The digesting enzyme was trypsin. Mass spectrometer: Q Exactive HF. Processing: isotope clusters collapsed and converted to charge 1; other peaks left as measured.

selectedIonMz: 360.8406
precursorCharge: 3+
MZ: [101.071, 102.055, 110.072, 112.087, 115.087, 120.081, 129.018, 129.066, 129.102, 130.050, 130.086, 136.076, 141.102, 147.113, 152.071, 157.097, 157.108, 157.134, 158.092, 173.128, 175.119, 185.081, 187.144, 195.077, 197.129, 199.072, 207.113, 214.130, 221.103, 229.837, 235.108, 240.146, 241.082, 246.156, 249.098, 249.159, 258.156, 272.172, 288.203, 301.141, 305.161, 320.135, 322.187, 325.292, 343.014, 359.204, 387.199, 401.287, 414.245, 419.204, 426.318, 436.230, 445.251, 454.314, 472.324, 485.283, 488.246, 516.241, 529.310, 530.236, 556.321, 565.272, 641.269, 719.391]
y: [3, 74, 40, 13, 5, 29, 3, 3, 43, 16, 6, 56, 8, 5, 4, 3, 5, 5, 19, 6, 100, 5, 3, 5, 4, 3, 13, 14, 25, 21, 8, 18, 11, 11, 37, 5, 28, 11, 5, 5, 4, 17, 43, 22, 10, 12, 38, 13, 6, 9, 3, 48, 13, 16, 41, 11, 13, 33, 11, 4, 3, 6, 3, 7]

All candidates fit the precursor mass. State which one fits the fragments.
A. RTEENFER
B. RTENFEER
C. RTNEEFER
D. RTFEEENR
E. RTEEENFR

Answer: E (RTEEENFR). Matches among the b and y ions: 5 for A, 3 for B, 2 for C, 2 for D and 7 for E.

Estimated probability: 99%
Peaks accounted for: imm. E = 102.055; imm. R-NH3 = 112.087; imm. F = 120.081; y1-H2O = 157.108; y1-NH3 = 158.092; y1 = 175.119; b2-H2O = 240.146; b2 = 258.156; y2-NH3 = 305.161; y2 = 322.187; a3 = 359.204; b3 = 387.199; y3-NH3 = 419.204; y3 = 436.230; a4 = 488.246; b4 = 516.241; y4 = 565.272